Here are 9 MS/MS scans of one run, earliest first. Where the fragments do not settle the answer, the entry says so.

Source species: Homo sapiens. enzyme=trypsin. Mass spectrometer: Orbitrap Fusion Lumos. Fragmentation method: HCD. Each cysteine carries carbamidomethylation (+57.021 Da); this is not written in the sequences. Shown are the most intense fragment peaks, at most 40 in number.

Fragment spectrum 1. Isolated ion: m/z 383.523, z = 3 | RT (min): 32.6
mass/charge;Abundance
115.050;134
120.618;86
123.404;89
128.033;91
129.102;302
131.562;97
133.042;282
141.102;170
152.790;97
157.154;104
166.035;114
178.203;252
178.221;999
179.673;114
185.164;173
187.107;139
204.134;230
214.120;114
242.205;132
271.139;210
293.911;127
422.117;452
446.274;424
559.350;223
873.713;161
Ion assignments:
ion	m/z
y2	204.134
y3	446.274
y4	559.350
b3	422.117
y1-H2O	129.102
y2-NH3	187.107
a1	133.042
Best candidate: CTCPALK(gg)GK
Est. probability: 99%
Other possibilities: none found
Modifications: a diglycine remnant of ubiquitin on K7 | Chemical formula: C46H81N15O15S2 | Share of listed intensity explained: 39% | Cleavages seen: 4 of 8 | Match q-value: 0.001

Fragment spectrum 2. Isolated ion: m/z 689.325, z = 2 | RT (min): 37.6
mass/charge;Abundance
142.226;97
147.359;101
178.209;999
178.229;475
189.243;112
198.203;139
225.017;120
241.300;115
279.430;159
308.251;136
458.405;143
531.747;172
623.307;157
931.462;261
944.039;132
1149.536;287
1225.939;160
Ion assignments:
ion	m/z
y7	931.462
y8²⁺	531.747
y9	1149.536
Best candidate: EVSMK(gg)AEDAQR
Est. probability: 90%
Other possibilities: none found
Modifications: a diglycine remnant of ubiquitin on K5 | Chemical formula: C54H92N18O22S | Share of listed intensity explained: 19% | Cleavages seen: 3 of 10 | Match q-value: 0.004

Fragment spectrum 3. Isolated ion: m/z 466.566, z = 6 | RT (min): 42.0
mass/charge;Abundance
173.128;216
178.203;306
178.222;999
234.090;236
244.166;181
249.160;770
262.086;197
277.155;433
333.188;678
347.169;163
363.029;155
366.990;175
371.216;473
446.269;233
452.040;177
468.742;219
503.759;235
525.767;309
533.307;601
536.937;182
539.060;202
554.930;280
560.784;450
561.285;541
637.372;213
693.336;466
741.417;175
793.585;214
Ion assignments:
ion	m/z
y2	244.166
y6	741.417
y6²⁺	371.216
b2	262.086
a2	234.090
Best candidate: CTWQLGRPASESPHHHTAPAK(gg)SPK
Est. probability: 55%
Other possibilities: none found

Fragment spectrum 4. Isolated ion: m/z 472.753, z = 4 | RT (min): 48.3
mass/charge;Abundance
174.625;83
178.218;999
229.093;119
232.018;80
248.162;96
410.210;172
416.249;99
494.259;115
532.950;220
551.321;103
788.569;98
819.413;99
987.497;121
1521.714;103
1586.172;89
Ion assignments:
ion	m/z
y2	248.162
y5	551.321
y7	819.413
y7²⁺	410.210
y9	987.497
y9²⁺	494.259
y15³⁺	532.950
Best candidate: YKPGK(gg)GGVPAHMFGVTK
Est. probability: 45%
Other possibilities: YK(gg)PGKGGVPAHMFGVTK, probability 45%
Localization is not certain.

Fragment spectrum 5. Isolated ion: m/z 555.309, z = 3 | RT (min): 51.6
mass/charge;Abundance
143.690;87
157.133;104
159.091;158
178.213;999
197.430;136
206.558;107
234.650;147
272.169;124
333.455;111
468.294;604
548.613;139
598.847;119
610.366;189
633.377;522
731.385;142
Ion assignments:
ion	m/z
y2	272.169
y4	468.294
y4²⁺	234.650
y6	610.366
y12-H2O²⁺	731.385
a2	157.133
Best candidate: LAQK(gg)LEQEAAPVPR
Est. probability: 60%
Other possibilities: none found

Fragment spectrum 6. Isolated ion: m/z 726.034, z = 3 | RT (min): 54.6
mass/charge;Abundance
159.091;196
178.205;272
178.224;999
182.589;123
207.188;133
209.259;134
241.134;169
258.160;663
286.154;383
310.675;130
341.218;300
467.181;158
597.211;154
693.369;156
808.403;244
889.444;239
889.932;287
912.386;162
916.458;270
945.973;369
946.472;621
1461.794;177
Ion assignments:
ion	m/z
y3	341.218
y8	916.458
y11²⁺	693.369
y14²⁺	889.444
y15²⁺	945.973
b2	286.154
a2	258.160
W immonium	159.091
y15²⁺ M+1	946.472
Best candidate: WVIYNDQK(gg)VCASEKPPK
Est. probability: 90%
Other possibilities: none found
Modifications: a diglycine remnant of ubiquitin on K8 | Chemical formula: C97H150N26O29S | Share of listed intensity explained: 50% | Cleavages seen: 5 of 16 | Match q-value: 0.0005

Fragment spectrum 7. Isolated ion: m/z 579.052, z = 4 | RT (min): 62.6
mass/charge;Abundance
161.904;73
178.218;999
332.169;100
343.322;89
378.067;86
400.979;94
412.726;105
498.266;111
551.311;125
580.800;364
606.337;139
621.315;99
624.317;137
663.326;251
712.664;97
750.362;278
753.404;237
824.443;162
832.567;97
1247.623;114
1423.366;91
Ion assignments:
ion	m/z
y7	663.326
y7²⁺	332.169
y8	750.362
y11²⁺	580.800
y12	1247.623
y12²⁺	624.317
b5	606.337
b6	753.404
b7	824.443
b7²⁺	412.726
int(SPAK(gg))	498.266
Best candidate: NHLLQFALESPAK(gg)SPASSSSK
Est. probability: 90%
Other possibilities: none found
Modifications: a diglycine remnant of ubiquitin on K13 | Chemical formula: C100H161N29O34 | Share of listed intensity explained: 52% | Cleavages seen: 7 of 20 | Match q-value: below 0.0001

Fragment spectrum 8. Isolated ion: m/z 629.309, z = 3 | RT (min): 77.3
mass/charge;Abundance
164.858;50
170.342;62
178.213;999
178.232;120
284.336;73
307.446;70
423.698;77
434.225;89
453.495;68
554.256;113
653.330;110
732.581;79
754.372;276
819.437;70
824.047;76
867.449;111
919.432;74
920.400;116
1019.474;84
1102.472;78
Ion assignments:
ion	m/z
y4	554.256
y5	653.330
y6	754.372
y7	867.449
y7²⁺	434.225
b6	920.400
b7	1019.474
Best candidate: FK(gg)NWDDVLTVDYTR
Est. probability: 90%
Other possibilities: none found
Modifications: a diglycine remnant of ubiquitin on K2 | Chemical formula: C85H124N22O27 | Share of listed intensity explained: 32% | Cleavages seen: 5 of 13 | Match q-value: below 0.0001

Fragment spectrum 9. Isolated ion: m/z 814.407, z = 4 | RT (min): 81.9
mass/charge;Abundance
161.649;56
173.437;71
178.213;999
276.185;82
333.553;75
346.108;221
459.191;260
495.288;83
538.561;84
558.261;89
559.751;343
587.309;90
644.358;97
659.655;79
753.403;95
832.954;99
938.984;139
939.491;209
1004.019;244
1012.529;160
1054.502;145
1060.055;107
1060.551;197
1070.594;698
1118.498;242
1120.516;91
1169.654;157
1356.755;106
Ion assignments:
ion	m/z
y9	1118.498
y9²⁺	559.751
b9	939.491
b11²⁺	587.309
b18²⁺	1012.529
y9-CH4SO	1054.502
b18-NH3²⁺	1004.019
b19-H2O²⁺	1060.055
b19-NH3²⁺	1060.551
Best candidate: NIGSNRPLSPHITIYSWSLPMAM(ox)SICHR
Est. probability: 30%
Other possibilities: NIGSNRPLSPHITIYSWSLPM(ox)AMSICHR, probability 30%
Localization is not certain.